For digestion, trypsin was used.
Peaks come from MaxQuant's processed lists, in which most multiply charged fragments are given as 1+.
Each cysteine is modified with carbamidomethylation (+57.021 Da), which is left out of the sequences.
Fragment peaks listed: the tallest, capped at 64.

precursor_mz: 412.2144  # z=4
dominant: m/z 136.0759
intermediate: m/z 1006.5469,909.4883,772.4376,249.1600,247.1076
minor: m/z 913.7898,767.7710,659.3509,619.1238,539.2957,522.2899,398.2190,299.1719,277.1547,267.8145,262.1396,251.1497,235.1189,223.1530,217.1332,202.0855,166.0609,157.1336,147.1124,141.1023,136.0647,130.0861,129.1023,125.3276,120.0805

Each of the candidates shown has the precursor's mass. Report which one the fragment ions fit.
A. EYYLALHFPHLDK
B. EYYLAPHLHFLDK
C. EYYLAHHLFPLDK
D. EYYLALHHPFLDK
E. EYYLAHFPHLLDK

B, EYYLAPHLHFLDK.

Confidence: 99%
Annotation:
mz,ion
147.11,y1+
262.14,y2+
522.29,y4+
659.35,y5+
772.44,y6+
909.49,y7+
1006.55,y8+
539.30,y9++
129.10,y1-H2O+
130.09,y1-NH3+
223.15,HL-CO internal
235.12,PH internal
249.16,YL-CO internal
251.15,HL internal
277.15,YL internal
398.22,LHF internal
120.08,Imm-F
136.08,Imm-Y